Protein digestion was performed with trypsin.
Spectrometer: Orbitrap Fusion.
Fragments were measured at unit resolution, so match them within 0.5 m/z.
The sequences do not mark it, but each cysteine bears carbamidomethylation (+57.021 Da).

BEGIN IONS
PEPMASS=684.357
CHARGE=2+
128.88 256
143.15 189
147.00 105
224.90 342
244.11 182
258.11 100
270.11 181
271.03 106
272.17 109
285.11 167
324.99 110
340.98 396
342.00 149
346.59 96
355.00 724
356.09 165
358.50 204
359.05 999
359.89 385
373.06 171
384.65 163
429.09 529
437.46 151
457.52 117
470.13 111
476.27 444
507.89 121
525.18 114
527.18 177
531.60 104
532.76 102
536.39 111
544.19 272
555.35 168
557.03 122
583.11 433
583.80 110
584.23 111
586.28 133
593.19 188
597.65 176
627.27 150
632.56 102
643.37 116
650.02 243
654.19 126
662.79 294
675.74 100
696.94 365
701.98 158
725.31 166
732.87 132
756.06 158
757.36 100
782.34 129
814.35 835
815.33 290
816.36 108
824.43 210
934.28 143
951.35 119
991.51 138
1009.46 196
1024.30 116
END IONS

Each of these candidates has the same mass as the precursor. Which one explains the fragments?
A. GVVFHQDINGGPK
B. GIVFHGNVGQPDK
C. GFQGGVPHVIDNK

B = GIVFHGNVGQPDK.

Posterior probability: 99%
Ion assignments:
143.15 → a_2
147.00 → y_1
244.11 → y_2-H2O
270.11 → b_3
359.05 → y_3
470.13 → y_4-NH3
476.27 → y_9^2
527.18 → y_5-NH3
544.19 → y_5
593.19 → b_6-H2O
643.37 → y_6
725.31 → b_7
757.36 → y_7
814.35 → y_8
815.33 → y_8 13C
824.43 → b_8
951.35 → y_9
991.51 → b_10-H2O
1009.46 → b_10